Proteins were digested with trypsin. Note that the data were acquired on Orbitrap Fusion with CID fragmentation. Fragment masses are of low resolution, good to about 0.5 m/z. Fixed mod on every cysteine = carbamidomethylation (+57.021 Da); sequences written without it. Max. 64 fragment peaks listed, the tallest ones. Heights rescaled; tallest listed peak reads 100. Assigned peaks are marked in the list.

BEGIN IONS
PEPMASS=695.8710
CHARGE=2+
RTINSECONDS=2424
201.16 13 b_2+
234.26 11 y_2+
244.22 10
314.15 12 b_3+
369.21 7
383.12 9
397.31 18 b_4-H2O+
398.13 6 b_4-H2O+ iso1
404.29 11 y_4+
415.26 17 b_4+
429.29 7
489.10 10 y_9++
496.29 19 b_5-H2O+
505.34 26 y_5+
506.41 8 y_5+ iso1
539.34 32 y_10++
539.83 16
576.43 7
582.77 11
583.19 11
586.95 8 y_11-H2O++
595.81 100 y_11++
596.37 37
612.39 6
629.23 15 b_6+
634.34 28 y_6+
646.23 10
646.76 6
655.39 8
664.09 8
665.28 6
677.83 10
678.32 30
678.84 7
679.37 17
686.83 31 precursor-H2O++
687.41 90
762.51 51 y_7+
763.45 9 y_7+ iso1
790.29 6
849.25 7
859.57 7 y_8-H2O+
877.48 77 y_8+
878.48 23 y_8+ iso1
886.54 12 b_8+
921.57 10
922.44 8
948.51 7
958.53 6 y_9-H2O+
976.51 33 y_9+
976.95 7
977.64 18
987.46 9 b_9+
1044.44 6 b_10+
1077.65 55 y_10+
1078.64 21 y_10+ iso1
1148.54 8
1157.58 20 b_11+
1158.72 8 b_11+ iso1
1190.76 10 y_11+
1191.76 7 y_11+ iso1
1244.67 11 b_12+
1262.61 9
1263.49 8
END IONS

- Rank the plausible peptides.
  AEITVDKETGLSK 99%

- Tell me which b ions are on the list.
  b2, b3, b4, b6, b8, b9, b10, b11 and b12.

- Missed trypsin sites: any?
  Missed sites: 1, after K7.